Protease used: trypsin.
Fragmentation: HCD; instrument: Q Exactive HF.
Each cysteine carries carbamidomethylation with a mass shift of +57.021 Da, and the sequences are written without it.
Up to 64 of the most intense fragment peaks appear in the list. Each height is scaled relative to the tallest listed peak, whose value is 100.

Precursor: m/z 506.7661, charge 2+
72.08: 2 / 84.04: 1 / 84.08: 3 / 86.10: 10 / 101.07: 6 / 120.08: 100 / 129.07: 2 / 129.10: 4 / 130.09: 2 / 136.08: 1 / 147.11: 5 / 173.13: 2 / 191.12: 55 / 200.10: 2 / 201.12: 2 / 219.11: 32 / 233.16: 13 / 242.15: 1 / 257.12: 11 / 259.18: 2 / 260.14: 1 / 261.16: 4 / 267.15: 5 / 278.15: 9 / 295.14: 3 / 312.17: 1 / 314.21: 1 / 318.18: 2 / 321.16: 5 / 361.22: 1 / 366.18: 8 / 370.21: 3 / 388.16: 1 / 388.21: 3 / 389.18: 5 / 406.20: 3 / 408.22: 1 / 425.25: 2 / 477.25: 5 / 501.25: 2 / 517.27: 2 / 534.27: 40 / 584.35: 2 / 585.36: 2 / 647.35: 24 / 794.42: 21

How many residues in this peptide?
It contains 9 residues.

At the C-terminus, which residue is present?
Lysine, K.

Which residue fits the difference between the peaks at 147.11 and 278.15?
That is a gap of 131.04, so it matches methionine (M) (residue mass 131.04).

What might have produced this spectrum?
AFFLGAQMK [0.99]

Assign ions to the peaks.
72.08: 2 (none) / 84.04: 1 (Imm-Q-NH3) / 84.08: 3 (Imm-K-NH3) / 86.10: 10 (Imm-L/I) / 101.07: 6 (Imm-Q) / 120.08: 100 (Imm-F) / 129.07: 2 (int GA) / 129.10: 4 (y1-H2O) / 130.09: 2 (y1-NH3) / 136.08: 1 (none) / 147.11: 5 (y1) / 173.13: 2 (none) / 191.12: 55 (a2) / 200.10: 2 (int AQ) / 201.12: 2 (none) / 219.11: 32 (b2) / 233.16: 13 (int FL-CO) / 242.15: 1 (int LGA) / 257.12: 11 (int GAQ) / 259.18: 2 (none) / 260.14: 1 (y2-H2O) / 261.16: 4 (int FL) / 267.15: 5 (int FF-CO) / 278.15: 9 (y2) / 295.14: 3 (int FF) / 312.17: 1 (none) / 314.21: 1 (none) / 318.18: 2 (int FLG) / 321.16: 5 (none) / 361.22: 1 (none) / 366.18: 8 (b3) / 370.21: 3 (int LGAQ) / 388.16: 1 (none) / 388.21: 3 (none) / 389.18: 5 (none) / 406.20: 3 (none) / 408.22: 1 (none) / 425.25: 2 (none) / 477.25: 5 (y4) / 501.25: 2 (none) / 517.27: 2 (none) / 534.27: 40 (y5) / 584.35: 2 (none) / 585.36: 2 (none) / 647.35: 24 (y6) / 794.42: 21 (y7)